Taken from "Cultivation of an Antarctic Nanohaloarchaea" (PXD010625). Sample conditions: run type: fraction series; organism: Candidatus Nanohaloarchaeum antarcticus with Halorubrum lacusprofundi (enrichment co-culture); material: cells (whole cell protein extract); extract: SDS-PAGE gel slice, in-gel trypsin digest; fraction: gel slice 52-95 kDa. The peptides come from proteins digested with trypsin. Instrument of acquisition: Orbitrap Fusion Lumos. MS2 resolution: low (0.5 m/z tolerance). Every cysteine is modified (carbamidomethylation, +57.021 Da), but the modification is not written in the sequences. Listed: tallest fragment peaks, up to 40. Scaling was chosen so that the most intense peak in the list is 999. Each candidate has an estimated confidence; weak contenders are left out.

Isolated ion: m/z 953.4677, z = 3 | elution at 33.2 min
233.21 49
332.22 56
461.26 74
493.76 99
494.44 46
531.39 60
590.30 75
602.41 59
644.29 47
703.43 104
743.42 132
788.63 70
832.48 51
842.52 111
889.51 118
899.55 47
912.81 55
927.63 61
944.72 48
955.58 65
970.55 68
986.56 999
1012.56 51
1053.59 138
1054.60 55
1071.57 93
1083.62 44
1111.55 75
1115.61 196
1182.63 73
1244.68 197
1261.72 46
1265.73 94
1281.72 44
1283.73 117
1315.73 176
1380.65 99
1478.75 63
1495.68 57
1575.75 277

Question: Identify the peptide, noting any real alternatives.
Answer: LVPEVGM(ox)NVVGATPYAEEPGETAAVEGR - 0.99

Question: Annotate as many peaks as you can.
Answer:
mz,ion
493.76,y_10 2+
531.39,y_5
602.41,y_6
703.43,y_7
788.63,y_15 2+
832.48,y_8
889.51,y_9
927.63,a_9
955.58,b_9
986.56,y_10
1083.62,a_11
1111.55,b_11
1115.61,y_11
1182.63,b_12
1244.68,y_12
1265.73,b_13-H2O
1283.73,b_13
1315.73,y_13
1380.65,b_14
1478.75,y_14
1575.75,y_15